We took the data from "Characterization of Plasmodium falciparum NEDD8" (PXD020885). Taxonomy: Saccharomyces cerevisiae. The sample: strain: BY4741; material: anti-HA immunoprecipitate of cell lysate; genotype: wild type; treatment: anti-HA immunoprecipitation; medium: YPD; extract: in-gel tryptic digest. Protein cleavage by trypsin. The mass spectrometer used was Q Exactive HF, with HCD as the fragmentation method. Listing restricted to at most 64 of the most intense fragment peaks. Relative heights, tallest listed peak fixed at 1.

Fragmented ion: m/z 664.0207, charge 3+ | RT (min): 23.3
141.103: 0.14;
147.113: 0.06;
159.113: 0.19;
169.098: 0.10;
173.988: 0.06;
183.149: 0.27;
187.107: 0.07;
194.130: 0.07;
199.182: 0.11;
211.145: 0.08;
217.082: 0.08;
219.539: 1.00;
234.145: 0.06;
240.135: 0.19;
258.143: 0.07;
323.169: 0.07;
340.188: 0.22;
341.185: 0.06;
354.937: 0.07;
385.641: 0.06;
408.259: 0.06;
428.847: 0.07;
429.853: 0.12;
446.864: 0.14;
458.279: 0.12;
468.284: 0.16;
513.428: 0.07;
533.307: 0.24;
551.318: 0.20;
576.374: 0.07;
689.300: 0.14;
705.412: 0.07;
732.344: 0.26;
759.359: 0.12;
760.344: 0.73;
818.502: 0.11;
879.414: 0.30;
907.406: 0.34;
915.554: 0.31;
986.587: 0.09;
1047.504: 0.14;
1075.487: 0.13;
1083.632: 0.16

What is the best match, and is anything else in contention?
C[+57.0215]RVN[+0.9840]SAAFPAPIEKTISK (prob. 0.90)

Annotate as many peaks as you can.
  147.113 y1+
  234.145 y2+
  576.374 y5+
  705.412 y6+
  818.502 y7+
  915.554 y8+
  458.279 y8++
  986.587 y9+
  1083.632 y10+
  689.300 b6+
  760.344 b7+
  907.406 b8+
  1075.487 b10+
  732.344 a7+
  879.414 a8+
  1047.504 a10+
  340.188 int(PIE)
  468.284 int(PIEK)

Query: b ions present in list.
b6, b7, b8 and b10.